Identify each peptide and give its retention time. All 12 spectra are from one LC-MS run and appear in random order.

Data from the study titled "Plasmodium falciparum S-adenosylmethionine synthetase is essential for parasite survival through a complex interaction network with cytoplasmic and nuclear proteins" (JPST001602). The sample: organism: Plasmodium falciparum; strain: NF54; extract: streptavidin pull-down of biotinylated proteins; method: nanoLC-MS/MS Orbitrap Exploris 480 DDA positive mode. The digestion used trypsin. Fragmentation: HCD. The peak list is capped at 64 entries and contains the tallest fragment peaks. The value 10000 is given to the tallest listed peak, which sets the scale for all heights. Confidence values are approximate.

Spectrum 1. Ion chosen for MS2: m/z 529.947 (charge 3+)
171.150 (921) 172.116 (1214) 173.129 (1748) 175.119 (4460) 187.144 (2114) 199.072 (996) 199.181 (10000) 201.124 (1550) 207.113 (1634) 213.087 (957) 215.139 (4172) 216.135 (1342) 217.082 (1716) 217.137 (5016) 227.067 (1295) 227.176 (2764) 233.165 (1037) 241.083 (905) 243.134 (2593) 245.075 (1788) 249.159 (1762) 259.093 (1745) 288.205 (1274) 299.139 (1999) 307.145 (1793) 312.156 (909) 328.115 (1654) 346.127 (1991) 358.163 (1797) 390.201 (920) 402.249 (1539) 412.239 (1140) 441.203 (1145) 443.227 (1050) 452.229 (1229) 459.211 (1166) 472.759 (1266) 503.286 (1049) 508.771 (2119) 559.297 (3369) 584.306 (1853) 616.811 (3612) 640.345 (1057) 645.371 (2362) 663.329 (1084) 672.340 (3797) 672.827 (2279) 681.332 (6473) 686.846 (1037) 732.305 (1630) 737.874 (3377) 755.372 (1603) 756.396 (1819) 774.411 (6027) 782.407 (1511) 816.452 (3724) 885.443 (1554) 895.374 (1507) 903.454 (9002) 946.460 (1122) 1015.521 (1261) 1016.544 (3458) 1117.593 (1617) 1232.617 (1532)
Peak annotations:
m/z 175.119: y1
m/z 187.144: TL-CO internal
m/z 199.072: DT-H2O internal
m/z 199.181: a2
m/z 215.139: TL internal
m/z 217.082: DT internal
m/z 227.176: b2
m/z 241.083: EE-H2O internal
m/z 243.134: LE internal
m/z 259.093: EE internal
m/z 288.205: y2
m/z 328.115: EDT-H2O internal
m/z 346.127: EDT internal
m/z 358.163: LED internal
m/z 402.249: y3
m/z 443.227: y7-H2O++
m/z 452.229: y7++
m/z 459.211: LEDT internal
m/z 508.771: y8++
m/z 559.297: y9++
m/z 616.811: y10++
m/z 645.371: y5
m/z 672.827: y11-NH3++
m/z 681.332: y11++
m/z 737.874: y12++
m/z 756.396: y6-H2O
m/z 774.411: y6
m/z 885.443: y7-H2O
m/z 903.454: y7
m/z 1016.544: y8
m/z 1117.593: y9
m/z 1232.617: y10
Possible sequences:
* ILEDTLEEDKNIR (confident, 99%)
Retention time: 23.6 min

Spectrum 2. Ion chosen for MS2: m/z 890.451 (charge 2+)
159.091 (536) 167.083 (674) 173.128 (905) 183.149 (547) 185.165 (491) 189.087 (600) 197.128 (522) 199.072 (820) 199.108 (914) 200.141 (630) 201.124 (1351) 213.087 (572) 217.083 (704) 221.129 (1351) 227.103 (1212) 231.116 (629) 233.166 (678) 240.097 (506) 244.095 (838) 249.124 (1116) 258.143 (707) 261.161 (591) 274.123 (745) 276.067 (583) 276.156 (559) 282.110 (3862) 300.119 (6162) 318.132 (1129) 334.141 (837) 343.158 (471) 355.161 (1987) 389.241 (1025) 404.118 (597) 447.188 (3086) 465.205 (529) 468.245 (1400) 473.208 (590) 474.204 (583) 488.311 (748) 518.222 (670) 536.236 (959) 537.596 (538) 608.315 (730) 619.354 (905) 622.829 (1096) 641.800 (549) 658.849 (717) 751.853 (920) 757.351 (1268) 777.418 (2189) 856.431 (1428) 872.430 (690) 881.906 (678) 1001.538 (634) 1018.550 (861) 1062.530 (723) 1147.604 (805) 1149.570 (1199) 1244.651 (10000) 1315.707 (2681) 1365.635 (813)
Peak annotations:
m/z 173.128: IS-CO internal
m/z 189.087: a2
m/z 199.072: b2-H2O
m/z 199.108: PE-CO internal
m/z 201.124: IS internal
m/z 217.083: b2
m/z 221.129: TF-CO internal
m/z 227.103: PE internal
m/z 231.116: MV internal
m/z 249.124: TF internal
m/z 258.143: y2-H2O
m/z 276.156: y2
m/z 300.119: b3-H2O
m/z 318.132: b3
m/z 355.161: PEQ internal
m/z 389.241: y3
m/z 447.188: b4-H2O
m/z 465.205: b4
m/z 468.245: PEQI internal
m/z 488.311: y4
m/z 518.222: b5-H2O
m/z 536.236: b5
m/z 619.354: y5
m/z 622.829: y11++
m/z 777.418: y7
m/z 1001.538: y9-NH3
m/z 1018.550: y9
m/z 1147.604: y10
m/z 1244.651: y11
m/z 1315.707: y12
Possible sequences:
* DTTFAPEQISAMVLEK (confident, 99%)
Retention time: 38.4 min

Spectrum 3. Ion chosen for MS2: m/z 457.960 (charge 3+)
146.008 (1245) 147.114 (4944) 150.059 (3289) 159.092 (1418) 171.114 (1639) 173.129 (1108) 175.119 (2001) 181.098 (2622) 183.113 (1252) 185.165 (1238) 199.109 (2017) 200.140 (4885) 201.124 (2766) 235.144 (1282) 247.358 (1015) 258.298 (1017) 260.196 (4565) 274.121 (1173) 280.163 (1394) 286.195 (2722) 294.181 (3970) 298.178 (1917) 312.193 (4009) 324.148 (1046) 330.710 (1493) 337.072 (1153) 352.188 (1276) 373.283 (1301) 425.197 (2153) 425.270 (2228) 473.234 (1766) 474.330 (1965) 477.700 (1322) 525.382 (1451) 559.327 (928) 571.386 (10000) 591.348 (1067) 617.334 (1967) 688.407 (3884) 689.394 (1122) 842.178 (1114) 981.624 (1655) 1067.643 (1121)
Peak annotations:
m/z 147.114: y1
m/z 235.144: a2
m/z 260.196: y2
m/z 286.195: y5++
m/z 294.181: LPT-H2O internal
m/z 298.178: PSL internal
m/z 312.193: LPT internal
m/z 373.283: y3
m/z 474.330: y4
m/z 571.386: y5
m/z 688.407: b6
Possible sequences:
* VYKPSLLPTILK (confident, 99%)
Retention time: 33.9 min

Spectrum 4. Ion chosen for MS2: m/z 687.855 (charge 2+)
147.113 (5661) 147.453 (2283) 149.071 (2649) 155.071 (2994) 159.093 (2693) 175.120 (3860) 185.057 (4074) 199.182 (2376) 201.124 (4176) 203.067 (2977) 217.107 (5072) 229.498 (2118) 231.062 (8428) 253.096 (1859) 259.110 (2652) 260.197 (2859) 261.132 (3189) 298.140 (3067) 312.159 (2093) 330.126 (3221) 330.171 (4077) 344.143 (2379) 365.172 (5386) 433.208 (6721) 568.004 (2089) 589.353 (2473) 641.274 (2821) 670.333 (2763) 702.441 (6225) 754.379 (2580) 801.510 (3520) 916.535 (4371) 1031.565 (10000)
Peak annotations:
m/z 147.113: y1
m/z 203.067: a2
m/z 231.062: b2
m/z 260.197: y2
m/z 344.143: b3
m/z 589.353: y5
m/z 702.441: y6
m/z 801.510: y7
m/z 916.535: y8
m/z 1031.565: y9
Possible sequences:
* DDIDDVLSEIIK (confident, 99%)
Retention time: 44.2 min

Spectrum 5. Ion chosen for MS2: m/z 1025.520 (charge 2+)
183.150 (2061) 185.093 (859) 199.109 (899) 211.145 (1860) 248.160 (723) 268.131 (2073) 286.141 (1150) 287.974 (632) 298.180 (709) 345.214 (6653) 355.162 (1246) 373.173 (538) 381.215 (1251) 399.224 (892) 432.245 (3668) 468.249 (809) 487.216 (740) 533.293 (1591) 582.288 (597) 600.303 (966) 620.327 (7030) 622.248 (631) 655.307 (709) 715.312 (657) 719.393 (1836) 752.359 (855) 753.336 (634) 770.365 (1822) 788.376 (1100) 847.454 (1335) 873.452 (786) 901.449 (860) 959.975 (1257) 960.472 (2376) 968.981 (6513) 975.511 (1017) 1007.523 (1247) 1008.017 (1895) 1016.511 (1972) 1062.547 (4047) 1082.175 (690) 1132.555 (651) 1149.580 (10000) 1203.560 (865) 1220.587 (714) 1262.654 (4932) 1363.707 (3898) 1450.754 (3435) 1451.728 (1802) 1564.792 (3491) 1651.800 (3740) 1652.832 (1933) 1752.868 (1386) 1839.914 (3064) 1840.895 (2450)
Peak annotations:
m/z 183.150: a2
m/z 185.093: PS internal
m/z 199.109: PT internal
m/z 211.145: b2
m/z 248.160: y2
m/z 268.131: PST-H2O internal
m/z 286.141: PST internal
m/z 298.180: b3
m/z 345.214: y3
m/z 373.173: PSTS internal
m/z 381.215: b4-H2O
m/z 399.224: b4
m/z 432.245: y4
m/z 468.249: b5-H2O
m/z 487.216: PSTSN internal
m/z 533.293: y5
m/z 582.288: b6-H2O
m/z 600.303: b6
m/z 620.327: y6
m/z 719.393: y7
m/z 770.365: b8-H2O
m/z 788.376: b8
m/z 847.454: y8
m/z 901.449: b9
m/z 959.975: y19-H2O++
m/z 960.472: y19-NH3++
m/z 968.981: y19++
m/z 975.511: y9
m/z 1016.511: precursor-H2O++
m/z 1062.547: y10
m/z 1132.555: y11-NH3
m/z 1149.580: y11
m/z 1262.654: y12
m/z 1363.707: y13
m/z 1450.754: y14
m/z 1564.792: y15
m/z 1651.800: y16
m/z 1752.868: y17
m/z 1839.914: y18
Possible sequences:
* IPSTSNSTLSSQQVSTSPTK (confident, 99%)
Retention time: 20.3 min

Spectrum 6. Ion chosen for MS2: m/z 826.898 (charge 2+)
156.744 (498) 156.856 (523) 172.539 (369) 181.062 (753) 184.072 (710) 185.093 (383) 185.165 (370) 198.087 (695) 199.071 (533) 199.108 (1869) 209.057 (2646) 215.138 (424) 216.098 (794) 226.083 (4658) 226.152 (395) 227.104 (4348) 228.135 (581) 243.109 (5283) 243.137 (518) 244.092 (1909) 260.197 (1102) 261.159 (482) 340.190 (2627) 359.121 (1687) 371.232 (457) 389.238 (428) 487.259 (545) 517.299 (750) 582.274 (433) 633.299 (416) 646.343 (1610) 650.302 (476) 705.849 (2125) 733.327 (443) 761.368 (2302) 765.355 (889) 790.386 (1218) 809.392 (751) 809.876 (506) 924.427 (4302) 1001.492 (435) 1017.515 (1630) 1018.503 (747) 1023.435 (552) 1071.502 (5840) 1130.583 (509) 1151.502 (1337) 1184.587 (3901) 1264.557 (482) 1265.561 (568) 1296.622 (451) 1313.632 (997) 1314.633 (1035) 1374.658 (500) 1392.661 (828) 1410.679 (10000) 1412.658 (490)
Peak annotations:
m/z 199.108: PE-CO internal
m/z 226.083: b2-NH3
m/z 227.104: PE internal
m/z 243.109: b2
m/z 260.197: y2
m/z 261.159: LF internal
m/z 340.190: PEL internal
m/z 371.232: y3-H2O
m/z 389.238: y3
m/z 487.259: PELF internal
m/z 517.299: y4
m/z 646.343: y5
m/z 705.849: y11++
m/z 761.368: y6
m/z 924.427: y7
m/z 1071.502: y8
m/z 1184.587: y9
m/z 1264.557: b10
m/z 1265.561: b10 iso1
m/z 1313.632: y10
m/z 1314.633: y10 iso1
m/z 1392.661: y11-H2O
m/z 1410.679: y11
Possible sequences:
* NQPELFYDEQELK (confident, 99%)
Retention time: 29.4 min

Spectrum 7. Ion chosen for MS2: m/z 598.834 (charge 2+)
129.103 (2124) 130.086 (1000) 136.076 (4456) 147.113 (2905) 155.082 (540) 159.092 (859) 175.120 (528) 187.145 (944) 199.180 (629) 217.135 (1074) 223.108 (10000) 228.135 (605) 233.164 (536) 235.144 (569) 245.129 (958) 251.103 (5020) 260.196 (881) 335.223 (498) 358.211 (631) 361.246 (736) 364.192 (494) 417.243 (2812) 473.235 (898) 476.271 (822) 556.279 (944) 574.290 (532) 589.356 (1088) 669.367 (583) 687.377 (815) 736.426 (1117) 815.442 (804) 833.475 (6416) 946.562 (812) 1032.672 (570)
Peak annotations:
m/z 129.103: y1-H2O
m/z 130.086: y1-NH3
m/z 136.076: Y immonium
m/z 147.113: y1
m/z 217.135: PF-CO internal
m/z 223.108: a2
m/z 245.129: PF internal
m/z 251.103: b2
m/z 260.196: y2
m/z 358.211: LPF internal
m/z 361.246: y3
m/z 417.243: y7++
m/z 476.271: y4
m/z 574.290: PFIDT internal
m/z 589.356: y5
m/z 687.377: PFIDTI internal
m/z 736.426: y6
m/z 833.475: y7
m/z 946.562: y8
Possible sequences:
* SYLPFIDTIK (confident, 99%)
Retention time: 37.9 min

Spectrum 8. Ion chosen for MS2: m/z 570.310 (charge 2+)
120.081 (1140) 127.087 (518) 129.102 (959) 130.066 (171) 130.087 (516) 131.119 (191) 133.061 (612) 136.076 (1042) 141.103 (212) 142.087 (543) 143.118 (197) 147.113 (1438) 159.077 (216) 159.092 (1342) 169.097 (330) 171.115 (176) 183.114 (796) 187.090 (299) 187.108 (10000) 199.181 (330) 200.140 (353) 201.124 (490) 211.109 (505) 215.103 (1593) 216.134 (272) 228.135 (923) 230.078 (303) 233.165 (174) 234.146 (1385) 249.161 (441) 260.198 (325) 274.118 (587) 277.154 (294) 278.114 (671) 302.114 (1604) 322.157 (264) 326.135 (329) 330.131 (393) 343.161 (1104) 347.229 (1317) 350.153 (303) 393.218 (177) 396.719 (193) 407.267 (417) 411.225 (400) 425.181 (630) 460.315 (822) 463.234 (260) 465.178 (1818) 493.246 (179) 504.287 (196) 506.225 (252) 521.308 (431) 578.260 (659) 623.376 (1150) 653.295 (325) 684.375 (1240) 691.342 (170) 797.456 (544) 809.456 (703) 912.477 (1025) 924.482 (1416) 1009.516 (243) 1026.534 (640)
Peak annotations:
m/z 120.081: F immonium
m/z 129.102: y1-H2O
m/z 130.087: y1-NH3
m/z 136.076: Y immonium
m/z 147.113: y1
m/z 200.140: a2
m/z 211.109: b2-NH3
m/z 228.135: b2
m/z 260.198: y2
m/z 326.135: b3-NH3
m/z 343.161: b3
m/z 407.267: y3
m/z 425.181: YNF internal
m/z 504.287: y4-NH3
m/z 506.225: NDIY internal
m/z 521.308: y4
m/z 684.375: y5
m/z 797.456: y6
m/z 912.477: y7
m/z 1026.534: y8
Possible sequences:
* LNDIYNFLK (confident, 99%)
Retention time: 34.5 min

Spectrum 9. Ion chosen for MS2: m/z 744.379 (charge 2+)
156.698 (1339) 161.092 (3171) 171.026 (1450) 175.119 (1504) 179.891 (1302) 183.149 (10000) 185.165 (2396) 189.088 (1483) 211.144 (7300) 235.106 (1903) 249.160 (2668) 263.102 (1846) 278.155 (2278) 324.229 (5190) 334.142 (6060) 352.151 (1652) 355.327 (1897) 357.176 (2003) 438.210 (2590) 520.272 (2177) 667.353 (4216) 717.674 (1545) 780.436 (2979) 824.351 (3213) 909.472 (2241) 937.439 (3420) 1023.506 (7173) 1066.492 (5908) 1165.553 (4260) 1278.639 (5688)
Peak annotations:
m/z 161.092: a2
m/z 189.088: b2
m/z 278.155: y2
m/z 334.142: b3-H2O
m/z 352.151: b3
m/z 357.176: INE internal
m/z 520.272: y4
m/z 667.353: y5
m/z 780.436: y6
m/z 909.472: y7
m/z 1023.506: y8
Possible sequences:
* TSYINEIFELMK (confident, 99%)
Retention time: 45.1 min

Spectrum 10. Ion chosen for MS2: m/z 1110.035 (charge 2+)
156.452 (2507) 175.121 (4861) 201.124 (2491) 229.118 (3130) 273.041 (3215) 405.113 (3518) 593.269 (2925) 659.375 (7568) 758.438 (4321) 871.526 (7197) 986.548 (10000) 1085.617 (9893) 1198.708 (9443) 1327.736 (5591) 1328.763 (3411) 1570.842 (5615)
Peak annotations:
m/z 175.121: y1
m/z 201.124: a2
m/z 229.118: b2
m/z 659.375: y5
m/z 758.438: y6
m/z 871.526: y7
m/z 986.548: y8
m/z 1085.617: y9
m/z 1198.708: y10
m/z 1327.736: y11
m/z 1570.842: y13
Possible sequences:
* IDMC(cam)EDQELVDLVELEIR (confident, 99%)
Retention time: 45.8 min

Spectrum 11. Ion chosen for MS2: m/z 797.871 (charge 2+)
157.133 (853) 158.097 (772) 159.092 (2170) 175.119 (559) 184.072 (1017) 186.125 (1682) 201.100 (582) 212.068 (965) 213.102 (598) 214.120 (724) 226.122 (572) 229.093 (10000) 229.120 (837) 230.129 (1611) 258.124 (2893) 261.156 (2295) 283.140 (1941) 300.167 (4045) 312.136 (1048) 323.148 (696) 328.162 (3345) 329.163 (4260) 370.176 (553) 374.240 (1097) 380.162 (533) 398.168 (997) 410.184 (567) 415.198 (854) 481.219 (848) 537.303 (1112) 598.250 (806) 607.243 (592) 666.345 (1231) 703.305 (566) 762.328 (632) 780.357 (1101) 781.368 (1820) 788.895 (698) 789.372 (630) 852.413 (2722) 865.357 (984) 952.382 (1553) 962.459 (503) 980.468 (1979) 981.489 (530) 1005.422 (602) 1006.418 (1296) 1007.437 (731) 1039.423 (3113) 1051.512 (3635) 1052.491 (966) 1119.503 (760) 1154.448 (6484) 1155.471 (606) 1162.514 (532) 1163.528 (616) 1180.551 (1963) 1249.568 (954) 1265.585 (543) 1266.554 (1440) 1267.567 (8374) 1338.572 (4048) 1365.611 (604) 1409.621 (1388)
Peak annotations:
m/z 186.125: NV-CO internal
m/z 201.100: a3
m/z 212.068: b3-NH3
m/z 214.120: NV internal
m/z 229.093: b3
m/z 261.156: y2
m/z 300.167: a4
m/z 328.162: b4
m/z 374.240: y3
m/z 398.168: b5-NH3
m/z 415.198: b5
m/z 537.303: y4
m/z 598.250: b7-NH3
m/z 666.345: y5
m/z 781.368: y6
m/z 852.413: y7
m/z 962.459: y8-H2O
m/z 980.468: y8
m/z 1051.512: y9
m/z 1163.528: y10-NH3
m/z 1180.551: y10
m/z 1249.568: y11-H2O
Possible sequences:
* GGNVSEAQADEYLNK (confident, 99%)
Retention time: 21.1 min

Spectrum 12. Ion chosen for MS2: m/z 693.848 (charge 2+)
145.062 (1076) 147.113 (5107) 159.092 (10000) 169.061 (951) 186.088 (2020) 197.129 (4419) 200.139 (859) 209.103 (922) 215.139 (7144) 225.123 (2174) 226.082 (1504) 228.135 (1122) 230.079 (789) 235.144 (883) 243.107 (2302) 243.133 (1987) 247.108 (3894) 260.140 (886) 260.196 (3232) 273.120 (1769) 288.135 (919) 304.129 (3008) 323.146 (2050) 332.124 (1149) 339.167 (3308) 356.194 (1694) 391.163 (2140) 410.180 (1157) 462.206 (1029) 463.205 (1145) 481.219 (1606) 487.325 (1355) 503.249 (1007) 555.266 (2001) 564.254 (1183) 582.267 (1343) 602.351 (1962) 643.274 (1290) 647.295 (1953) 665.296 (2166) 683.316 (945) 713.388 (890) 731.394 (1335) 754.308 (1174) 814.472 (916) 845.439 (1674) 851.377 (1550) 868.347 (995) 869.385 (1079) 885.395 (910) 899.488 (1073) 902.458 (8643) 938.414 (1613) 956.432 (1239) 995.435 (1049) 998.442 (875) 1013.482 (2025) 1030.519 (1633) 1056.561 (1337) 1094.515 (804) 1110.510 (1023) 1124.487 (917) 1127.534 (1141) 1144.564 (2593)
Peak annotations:
m/z 147.113: y1
m/z 215.139: a2
m/z 225.123: b2-H2O
m/z 243.133: b2
m/z 260.196: y2
m/z 339.167: b3-H2O
m/z 356.194: LNQ internal
m/z 487.325: y4
m/z 602.351: y5
m/z 713.388: y6-H2O
m/z 731.394: y6
m/z 845.439: y7
m/z 902.458: y8
m/z 1013.482: y9-NH3
m/z 1030.519: y9
m/z 1127.534: y10-NH3
m/z 1144.564: y10
Possible sequences:
* ELNQGNEDNIIK (confident, 99%)
Retention time: 21.1 min